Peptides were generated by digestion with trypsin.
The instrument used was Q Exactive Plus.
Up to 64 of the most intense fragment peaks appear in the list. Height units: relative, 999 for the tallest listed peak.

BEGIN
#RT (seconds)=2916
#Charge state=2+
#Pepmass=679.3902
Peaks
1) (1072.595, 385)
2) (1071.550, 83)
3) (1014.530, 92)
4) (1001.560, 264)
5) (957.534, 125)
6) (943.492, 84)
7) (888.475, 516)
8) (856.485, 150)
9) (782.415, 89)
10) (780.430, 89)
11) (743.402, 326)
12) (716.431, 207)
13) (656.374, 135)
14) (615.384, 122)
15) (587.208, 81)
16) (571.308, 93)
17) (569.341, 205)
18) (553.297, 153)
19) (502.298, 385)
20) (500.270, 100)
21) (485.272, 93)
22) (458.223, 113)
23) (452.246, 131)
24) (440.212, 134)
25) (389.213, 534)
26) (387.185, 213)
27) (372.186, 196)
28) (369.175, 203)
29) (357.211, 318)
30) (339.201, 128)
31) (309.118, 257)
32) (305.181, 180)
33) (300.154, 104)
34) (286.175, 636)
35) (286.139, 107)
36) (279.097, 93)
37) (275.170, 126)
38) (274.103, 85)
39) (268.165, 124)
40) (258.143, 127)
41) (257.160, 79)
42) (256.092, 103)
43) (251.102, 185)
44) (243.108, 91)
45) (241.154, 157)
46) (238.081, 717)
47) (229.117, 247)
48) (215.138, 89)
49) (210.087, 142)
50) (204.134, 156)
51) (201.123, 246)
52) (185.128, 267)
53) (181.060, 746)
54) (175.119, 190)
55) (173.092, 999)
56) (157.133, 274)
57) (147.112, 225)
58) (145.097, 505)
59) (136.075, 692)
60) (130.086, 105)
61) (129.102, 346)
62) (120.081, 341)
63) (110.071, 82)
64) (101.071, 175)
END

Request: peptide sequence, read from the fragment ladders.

Since the precursor at m/z 679.3902 has charge 2+, its neutral mass is 1356.766 Da.

y-ion series, C-terminus onward, starting at 19.018 (water plus a proton):
y1 147.112: +128.094 = K
y2 275.170: +128.058 = Q
y3 389.213: +114.043 = N
y4 502.298: +113.085 = L/I
y5 615.384: +113.086 = L/I
y6 716.431: +101.047 = T
y7 888.475: +172.044 = D(+57.02)
y8 1001.560: +113.085 = L/I
y9 1072.595: +71.035 = A
Difference between MH+ and the last y ion: 285.18 = a gap, left open

b series, read from the N-terminus, beginning at a proton (1.007):
b2 173.092: +172.085 = a gap that fits A + T (order open)
b3 286.175: +113.083 = L/I
b4 357.211: +71.036 = A

Reading, N- to C-terminus: (172.085 Da)LALD[+57.0215]TLLNQK (unresolved stretches are given as masses). Leu and Ile weigh the same, so both are written L.

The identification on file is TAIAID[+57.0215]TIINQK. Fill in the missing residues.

TA accounts for the 172.085 gap (calc. 172.085).
Its calculated mass is 1356.761 Da, and the precursor gives 1356.766.

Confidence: high
Peak identities:
- 101.071: Q immonium
- 129.102: y1-H2O
- 130.086: y1-NH3
- 145.097: a2
- 147.112: y1
- 157.133: internal AI-CO
- 173.092: b2
- 185.128: internal AI
- 215.138: internal TI
- 243.108: internal NQ
- 256.092: internal D[+57.0215]T-H2O
- 257.160: y2-H2O
- 258.143: y2-NH3
- 268.165: b3-H2O
- 274.103: internal D[+57.0215]T
- 275.170: y2
- 286.139: internal ID[+57.0215]
- 286.175: b3
- 339.201: b4-H2O
- 357.211: b4
- 369.175: internal ID[+57.0215]T-H2O
- 372.186: y3-NH3
- 387.185: internal ID[+57.0215]T
- 389.213: y3
- 458.223: internal AID[+57.0215]T
- 485.272: y4-NH3
- 500.270: internal ID[+57.0215]TI
- 502.298: y4
- 615.384: y5
- 716.431: y6
- 888.475: y7
- 1001.560: y8
- 1072.595: y9